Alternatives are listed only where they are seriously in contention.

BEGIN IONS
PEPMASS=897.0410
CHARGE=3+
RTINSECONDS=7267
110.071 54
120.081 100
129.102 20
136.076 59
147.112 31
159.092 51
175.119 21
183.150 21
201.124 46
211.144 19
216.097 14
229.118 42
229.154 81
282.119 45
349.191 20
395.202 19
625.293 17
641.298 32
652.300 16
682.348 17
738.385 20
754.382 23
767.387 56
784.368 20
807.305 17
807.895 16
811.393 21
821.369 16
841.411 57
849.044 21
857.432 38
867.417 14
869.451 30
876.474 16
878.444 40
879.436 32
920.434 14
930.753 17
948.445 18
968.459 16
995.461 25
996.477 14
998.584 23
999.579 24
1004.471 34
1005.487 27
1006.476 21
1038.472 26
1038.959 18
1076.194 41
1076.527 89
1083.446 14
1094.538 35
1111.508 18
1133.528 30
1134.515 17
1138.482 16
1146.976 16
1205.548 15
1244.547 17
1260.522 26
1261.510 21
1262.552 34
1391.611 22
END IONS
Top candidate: QTAC[Methylthio]DELFTNEEEEYSLYEAMK
Certainty: probable
Close rivals: -
Mods: methylthio (MMTS) blocking on C4 | Molecular formula: C114H169N25O44S3 | Theoretical neutral mass: 2688.0917 Da | Precursor mass error: +3.5 ppm | Share of listed intensity explained: 27% | Residues whose order the peaks leave open: Q1-L7, F8-E11, Y18-E19, A20-M21
Assigned peaks: 120.081 = imm(F); 129.102 = y1-H2O; 136.076 = imm(Y); 147.112 = y1; 349.191 = y3; 641.298 = y5; 754.382 = y6; 807.305 = b7; 841.411 = y7; 1004.471 = y8; 1133.528 = y9; 1244.547 = y10-H2O; 1262.552 = y10; 1391.611 = y11

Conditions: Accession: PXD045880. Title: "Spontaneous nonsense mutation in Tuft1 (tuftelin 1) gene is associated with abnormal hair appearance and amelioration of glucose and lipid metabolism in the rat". Species sampled: Rattus norvegicus. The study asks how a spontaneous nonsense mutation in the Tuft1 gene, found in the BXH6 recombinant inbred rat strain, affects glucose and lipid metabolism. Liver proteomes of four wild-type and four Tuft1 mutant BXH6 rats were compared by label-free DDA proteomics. Experimental condition: strain: BXH6 recombinant inbred; material: liver; genotype: Tuft1 nonsense mutant. Peptides were generated by digestion with trypsin. Acquisition details: instrument Orbitrap Exploris 480, fragmentation HCD.